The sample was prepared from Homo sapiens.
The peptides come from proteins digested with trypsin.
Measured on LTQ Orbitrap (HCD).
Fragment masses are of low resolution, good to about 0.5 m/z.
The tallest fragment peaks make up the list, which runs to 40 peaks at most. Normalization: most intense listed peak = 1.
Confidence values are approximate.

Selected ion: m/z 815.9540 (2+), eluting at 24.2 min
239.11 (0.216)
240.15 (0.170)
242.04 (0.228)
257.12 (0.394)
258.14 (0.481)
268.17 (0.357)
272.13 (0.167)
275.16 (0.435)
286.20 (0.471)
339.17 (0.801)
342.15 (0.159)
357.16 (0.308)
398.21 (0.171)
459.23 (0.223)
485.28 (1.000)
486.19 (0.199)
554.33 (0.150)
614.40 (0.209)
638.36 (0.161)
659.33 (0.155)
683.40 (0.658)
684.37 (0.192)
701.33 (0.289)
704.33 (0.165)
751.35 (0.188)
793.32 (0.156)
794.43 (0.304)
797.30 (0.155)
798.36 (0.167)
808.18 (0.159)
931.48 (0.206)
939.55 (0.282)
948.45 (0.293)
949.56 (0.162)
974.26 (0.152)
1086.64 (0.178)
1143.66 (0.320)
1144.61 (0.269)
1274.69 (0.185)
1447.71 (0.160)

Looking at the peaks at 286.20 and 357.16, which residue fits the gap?
A gap of 70.96 fits alanine (A), residue mass 71.04.

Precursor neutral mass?
First m/z − 1.00728, then × 2: 1629.893 Da.

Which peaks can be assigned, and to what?
257.12 y2-H2O
258.14 a3
268.17 b3-H2O
275.16 y2
286.20 b3
339.17 b4-H2O
357.16 b4
485.28 y4
486.19 y4 M+1
683.40 y6
684.37 y6 M+1
794.43 y7-NH3
931.48 b9-NH3
939.55 y8
948.45 b9
949.56 b9 M+1
1086.64 y9
1143.66 y10
1144.61 y10 M+1
1274.69 y11

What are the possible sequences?
AITAMGFKQPTPIQK (confident, 99%)

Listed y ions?
y2, y4, y6, y8, y9, y10 and y11.

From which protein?
Probable ATP-dependent RNA helicase DDX27 (DDX27, Q96GQ7), residues 201 to 215.

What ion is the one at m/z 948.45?
m/z: 948.45 | Ion: b9 | Description: the first 9 residues (AITAMGFKQ), charge 1+

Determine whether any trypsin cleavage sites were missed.
1; cleavage was missed after K8.